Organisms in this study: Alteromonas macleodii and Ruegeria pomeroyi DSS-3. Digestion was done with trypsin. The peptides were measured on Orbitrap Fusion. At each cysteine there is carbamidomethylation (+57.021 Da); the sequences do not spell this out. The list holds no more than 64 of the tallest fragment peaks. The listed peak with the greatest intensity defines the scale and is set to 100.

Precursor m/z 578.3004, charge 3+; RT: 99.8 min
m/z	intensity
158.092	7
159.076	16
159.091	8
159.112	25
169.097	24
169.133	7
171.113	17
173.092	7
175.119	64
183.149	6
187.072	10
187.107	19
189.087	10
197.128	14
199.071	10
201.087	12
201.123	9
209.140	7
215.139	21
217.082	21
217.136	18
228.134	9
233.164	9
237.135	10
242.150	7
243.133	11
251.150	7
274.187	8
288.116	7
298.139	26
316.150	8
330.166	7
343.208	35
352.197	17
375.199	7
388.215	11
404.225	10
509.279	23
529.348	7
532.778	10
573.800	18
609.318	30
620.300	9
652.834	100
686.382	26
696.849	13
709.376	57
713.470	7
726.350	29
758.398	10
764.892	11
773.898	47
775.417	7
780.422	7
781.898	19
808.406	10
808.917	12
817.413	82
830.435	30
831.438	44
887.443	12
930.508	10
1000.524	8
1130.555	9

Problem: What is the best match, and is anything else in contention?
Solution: VSELSAELEMLRAER
Estimated confidence: very high, 99%
Other possibilities: none in contention

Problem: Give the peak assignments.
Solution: 175.119 y1 +R | 375.199 y3 +AE | 775.417 y6 +MLR | 388.215 y6++ | 509.279 y8++ +LE | 573.800 y9++ +E | 609.318 y10++ +A | 652.834 y11++ +S | 709.376 y12++ +L | 773.898 y13++ +E | 817.413 y14++ +S | 187.107 b2 +VS | 316.150 b3 +E | 158.092 y1-NH3 | 758.398 y6-NH3 | 887.443 y7-NH3 | 1000.524 y8-NH3 | 764.892 y13-H2O++ | 808.406 y14-H2O++ | 169.097 b2-H2O | 298.139 b3-H2O | 159.112 a2 | 159.076 internal SA | 173.092 internal AE-CO | 189.087 internal SE-CO | 199.071 internal SE-H2O | 201.087 internal AE | 201.123 internal LS | 215.139 internal EL-CO | 217.082 internal SE | 243.133 internal EL | 330.166 internal SEL

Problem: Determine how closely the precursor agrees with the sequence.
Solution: Theoretical m/z = 578.3015, thus error = -1.8 ppm.